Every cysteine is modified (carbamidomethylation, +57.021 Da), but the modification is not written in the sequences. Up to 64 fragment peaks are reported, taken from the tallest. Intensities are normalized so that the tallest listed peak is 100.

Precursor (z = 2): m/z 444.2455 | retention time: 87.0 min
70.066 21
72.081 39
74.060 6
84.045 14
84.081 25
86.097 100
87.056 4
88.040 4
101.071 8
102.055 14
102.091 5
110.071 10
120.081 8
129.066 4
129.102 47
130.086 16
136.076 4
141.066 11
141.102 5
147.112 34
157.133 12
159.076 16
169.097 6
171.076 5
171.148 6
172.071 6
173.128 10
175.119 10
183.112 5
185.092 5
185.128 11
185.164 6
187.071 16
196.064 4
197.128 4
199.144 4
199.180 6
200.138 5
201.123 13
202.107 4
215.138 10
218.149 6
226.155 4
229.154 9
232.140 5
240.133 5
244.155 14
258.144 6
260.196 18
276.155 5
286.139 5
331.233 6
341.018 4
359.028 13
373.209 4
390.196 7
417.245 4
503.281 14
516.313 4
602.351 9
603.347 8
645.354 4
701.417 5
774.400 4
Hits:
1) GEVVLNEK, probability 99%
Modified residues: none; Theoretical neutral mass: 886.4760 Da; Precursor mass error: +0.5 ppm; Intensity explained: 53%; Cleavages seen: 6 of 7; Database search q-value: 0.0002; Protein: Poliovirus receptor (si:ch73-22o12.1, A0ACD6B5L7); Organism: Danio rerio; Measured neutral mass: 886.476 Da
Interpreted peaks: Imm-V = 72.08; Imm-E-H2O = 84.05; Imm-K-NH3 = 84.08; Imm-L/I = 86.10; Imm-N = 87.06; Imm-E = 102.06; y1-H2O = 129.10; y1-NH3 = 130.09; y1 = 147.11; a2 = 159.08; b2 = 187.07; a3 = 258.14; y2 = 276.16; b3 = 286.14; y3 = 390.20; y4 = 503.28; y5 = 602.35; y6 = 701.42

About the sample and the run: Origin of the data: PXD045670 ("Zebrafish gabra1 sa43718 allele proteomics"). The sample analysed here came from Danio rerio. Sample details: material: whole brain homogenate. Digest: trypsin. MS used: Q Exactive.